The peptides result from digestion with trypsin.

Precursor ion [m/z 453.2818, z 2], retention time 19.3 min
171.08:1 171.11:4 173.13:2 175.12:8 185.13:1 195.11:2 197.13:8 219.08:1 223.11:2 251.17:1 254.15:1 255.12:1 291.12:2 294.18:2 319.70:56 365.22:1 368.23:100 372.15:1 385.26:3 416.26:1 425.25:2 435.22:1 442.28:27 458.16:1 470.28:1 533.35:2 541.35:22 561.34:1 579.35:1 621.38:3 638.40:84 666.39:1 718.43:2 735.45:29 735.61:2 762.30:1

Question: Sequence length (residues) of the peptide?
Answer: 9 residues in total.

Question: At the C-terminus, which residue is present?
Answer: R (arginine).

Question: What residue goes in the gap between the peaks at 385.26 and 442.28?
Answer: Measured gap 57.02 versus residue mass 57.02: a match to glycine (G).

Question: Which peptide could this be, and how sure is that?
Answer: AVPPVGPLR
Conf.: 99%

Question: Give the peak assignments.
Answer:
171.11: b2
175.12: y1
195.11: int(PP)
197.13: int(VP)
254.15: int(PVG)
294.18: int(VPP)
319.70: y6²⁺
365.22: b4
368.23: y7²⁺
385.26: y3
425.25: y4-NH3
442.28: y4
541.35: y5
561.34: int(PPVGPL)
621.38: y6-NH3
638.40: y6
718.43: y7-NH3
735.45: y7

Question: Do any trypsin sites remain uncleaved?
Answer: Zero.

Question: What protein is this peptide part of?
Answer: Carboxylic ester hydrolase (CES5A, M3XWF1, Mustela putorius), residues 63 to 71 (not unique: other genes encoding it, 1).

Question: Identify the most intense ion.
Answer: m/z 368.23 is due to y7²⁺, that is, the last 7 residues (PPVGPLR), charge 2+.